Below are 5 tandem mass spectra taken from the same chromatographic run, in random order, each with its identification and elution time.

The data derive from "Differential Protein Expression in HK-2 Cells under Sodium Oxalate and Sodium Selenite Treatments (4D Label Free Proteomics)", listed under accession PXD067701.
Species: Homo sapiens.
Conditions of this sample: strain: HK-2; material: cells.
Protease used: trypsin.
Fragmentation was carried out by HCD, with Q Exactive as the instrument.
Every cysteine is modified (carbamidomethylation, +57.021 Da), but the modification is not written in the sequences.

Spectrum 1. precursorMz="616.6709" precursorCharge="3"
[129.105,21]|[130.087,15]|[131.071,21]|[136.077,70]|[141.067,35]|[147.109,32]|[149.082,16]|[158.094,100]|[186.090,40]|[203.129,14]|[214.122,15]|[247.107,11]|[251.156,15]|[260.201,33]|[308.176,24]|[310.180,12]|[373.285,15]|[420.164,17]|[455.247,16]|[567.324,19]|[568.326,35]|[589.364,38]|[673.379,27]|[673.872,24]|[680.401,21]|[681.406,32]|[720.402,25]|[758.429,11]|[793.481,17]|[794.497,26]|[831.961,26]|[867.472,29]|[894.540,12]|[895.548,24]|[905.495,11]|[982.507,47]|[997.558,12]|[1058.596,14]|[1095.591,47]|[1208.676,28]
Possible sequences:
* NAFGLHLIDFMSEILK (prob. 99%)
Fragment matches: [(129.105, "y1-18"), (130.087, "y1-17"), (158.094, "a2"), (186.090, "b2"), (251.156, "LH internal"), (260.201, "y2"), (308.176, "GLH internal"), (373.285, "y3"), (455.247, "FGLH internal"), (589.364, "y5"), (720.402, "y6"), (758.429, "y13^2"), (831.961, "y14^2"), (867.472, "y7"), (982.507, "y8"), (1095.591, "y9"), (1208.676, "y10")]
RT (min): 143.4

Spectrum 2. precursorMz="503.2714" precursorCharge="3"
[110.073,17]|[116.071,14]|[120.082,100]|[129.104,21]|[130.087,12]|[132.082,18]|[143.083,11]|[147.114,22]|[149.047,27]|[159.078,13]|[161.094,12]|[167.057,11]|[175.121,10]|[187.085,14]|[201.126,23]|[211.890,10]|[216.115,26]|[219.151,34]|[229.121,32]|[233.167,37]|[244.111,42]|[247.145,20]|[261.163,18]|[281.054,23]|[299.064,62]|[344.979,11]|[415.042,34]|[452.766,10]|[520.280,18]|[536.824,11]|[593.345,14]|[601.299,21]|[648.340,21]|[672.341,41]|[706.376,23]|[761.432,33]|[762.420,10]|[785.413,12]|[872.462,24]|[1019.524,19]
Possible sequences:
* IFVEFSIASETHK (prob. 99%)
Fragment matches: [(110.073, "immonium H"), (120.082, "immonium F"), (129.104, "y1-18"), (130.087, "y1-17"), (147.114, "y1"), (233.167, "a2"), (261.163, "b2"), (601.299, "y5"), (672.341, "y6"), (785.413, "y7"), (872.462, "y8"), (1019.524, "y9")]
RT (min): 60.8

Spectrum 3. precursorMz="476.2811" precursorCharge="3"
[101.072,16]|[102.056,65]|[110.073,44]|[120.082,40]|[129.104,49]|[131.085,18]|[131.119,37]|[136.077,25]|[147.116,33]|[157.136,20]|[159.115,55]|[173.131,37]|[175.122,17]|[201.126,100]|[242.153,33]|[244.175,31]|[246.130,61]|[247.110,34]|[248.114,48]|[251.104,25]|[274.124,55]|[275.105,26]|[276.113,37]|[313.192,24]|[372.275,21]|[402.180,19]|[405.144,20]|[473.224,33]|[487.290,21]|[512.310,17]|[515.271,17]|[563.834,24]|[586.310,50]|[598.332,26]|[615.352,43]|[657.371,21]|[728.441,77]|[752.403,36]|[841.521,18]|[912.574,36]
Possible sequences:
* ICIQAILQDKPK (prob. 99%)
Fragment matches: [(101.072, "immonium Q"), (129.104, "y1-18"), (147.116, "y1"), (246.130, "a2"), (274.124, "b2"), (313.192, "IQA internal"), (473.224, "CIQA internal"), (487.290, "y4"), (515.271, "b4"), (586.310, "b5"), (598.332, "y5-17"), (615.352, "y5"), (657.371, "y11^2"), (728.441, "y6"), (841.521, "y7")]
RT (min): 52.3

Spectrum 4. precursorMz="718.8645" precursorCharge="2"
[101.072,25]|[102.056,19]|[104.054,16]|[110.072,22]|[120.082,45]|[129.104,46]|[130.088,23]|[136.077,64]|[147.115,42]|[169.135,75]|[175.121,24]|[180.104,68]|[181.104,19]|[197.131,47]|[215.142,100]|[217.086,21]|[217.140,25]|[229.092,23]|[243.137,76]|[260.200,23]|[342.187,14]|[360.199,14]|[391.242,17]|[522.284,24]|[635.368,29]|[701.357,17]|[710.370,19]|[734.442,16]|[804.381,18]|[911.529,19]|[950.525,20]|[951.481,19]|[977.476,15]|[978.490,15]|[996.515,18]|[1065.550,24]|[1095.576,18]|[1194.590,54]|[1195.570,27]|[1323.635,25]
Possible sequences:
* IEEDSEVLMMIK (prob. 99%)
Fragment matches: [(102.056, "immonium E"), (104.054, "immonium M"), (129.104, "y1-18"), (130.088, "y1-17"), (147.115, "y1"), (215.142, "a2"), (243.137, "b2"), (260.200, "y2"), (391.242, "y3"), (522.284, "y4"), (635.368, "y5"), (734.442, "y6"), (950.525, "y8"), (1065.550, "y9"), (1194.590, "y10"), (1323.635, "y11")]
RT (min): 78.3

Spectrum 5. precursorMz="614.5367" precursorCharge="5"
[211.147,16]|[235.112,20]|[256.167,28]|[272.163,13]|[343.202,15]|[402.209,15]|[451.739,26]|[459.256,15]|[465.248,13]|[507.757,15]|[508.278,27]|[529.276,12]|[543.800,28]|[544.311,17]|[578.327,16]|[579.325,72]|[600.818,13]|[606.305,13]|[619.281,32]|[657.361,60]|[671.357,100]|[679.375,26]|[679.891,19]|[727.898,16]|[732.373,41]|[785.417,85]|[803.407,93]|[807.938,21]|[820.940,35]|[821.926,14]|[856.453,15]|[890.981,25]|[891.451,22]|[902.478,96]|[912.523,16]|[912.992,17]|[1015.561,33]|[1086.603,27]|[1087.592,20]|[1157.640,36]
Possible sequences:
* VDLHLLNHDGNIIDAASIAAIVALCHFR (prob. 99%)
Fragment matches: [(256.167, "IAA internal"), (272.163, "ASI internal"), (343.202, "AASI internal"), (402.209, "y6^2"), (451.739, "y7^2"), (459.256, "y3"), (465.248, "b4"), (508.278, "y8^2"), (529.276, "b9^2"), (543.800, "y9^2"), (578.327, "b5"), (579.325, "y10^2"), (606.305, "b11-17^2"), (619.281, "y4"), (671.357, "b12^2"), (679.375, "y12^2"), (727.898, "b13^2"), (732.373, "y5"), (785.417, "b14^2"), (803.407, "y6"), (807.938, "y15^2"), (820.940, "b15^2"), (856.453, "b16^2"), (891.451, "b17-17^2"), (902.478, "y7"), (912.523, "y17-17^2"), (1015.561, "y8"), (1086.603, "y9"), (1157.640, "y10")]
RT (min): 141.3